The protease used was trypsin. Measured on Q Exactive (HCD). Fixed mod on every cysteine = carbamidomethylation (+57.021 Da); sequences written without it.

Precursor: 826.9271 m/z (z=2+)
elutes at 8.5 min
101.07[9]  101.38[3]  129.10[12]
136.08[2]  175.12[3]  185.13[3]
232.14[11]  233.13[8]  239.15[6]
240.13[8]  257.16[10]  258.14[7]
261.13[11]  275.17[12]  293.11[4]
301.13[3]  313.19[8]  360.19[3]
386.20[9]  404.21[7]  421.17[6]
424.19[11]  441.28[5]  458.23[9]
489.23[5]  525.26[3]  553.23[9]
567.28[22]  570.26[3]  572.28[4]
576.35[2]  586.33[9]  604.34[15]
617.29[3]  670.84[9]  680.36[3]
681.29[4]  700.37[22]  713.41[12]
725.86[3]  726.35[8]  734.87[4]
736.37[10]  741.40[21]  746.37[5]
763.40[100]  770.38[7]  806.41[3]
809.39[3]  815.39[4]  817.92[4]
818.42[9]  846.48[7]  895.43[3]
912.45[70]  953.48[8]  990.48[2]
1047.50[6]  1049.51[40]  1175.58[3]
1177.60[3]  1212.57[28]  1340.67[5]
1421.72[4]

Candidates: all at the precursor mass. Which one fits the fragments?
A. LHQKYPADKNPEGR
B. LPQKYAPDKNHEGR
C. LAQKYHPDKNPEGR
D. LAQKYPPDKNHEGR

Which one? C, LAQKYHPDKNPEGR.

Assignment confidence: 0.99
Fragment assignments:
- y8+, 912.45
- y9+, 1049.51
- y10+, 1212.57
- y6+, 700.37
- b6+, 741.40
- b5+, 604.34
- a6+, 713.41
- y2+, 232.14
- int. QK, 257.16
- y11++, 670.84
- b5-H2O+, 586.33
- parent-NH3++, 818.42
- y4+, 458.23
- imm. Q, 101.07
- b3+, 313.19
- y12-NH3++, 726.35
- b8+, 953.48
- y13++, 770.38
- y11+, 1340.67
- b4+, 441.28
- b12+, 1421.72
- y5+, 572.28
- y7+, 815.39
- y12++, 734.87
- parent-H2O++, 817.92
- int. YH, 301.13
- y1+, 175.12
- y8-NH3+, 895.43
- b2+, 185.13
- y9++, 525.26
- y12-H2O++, 725.86
- b10-H2O+, 1177.60
- imm. Y, 136.08
- a5+, 576.35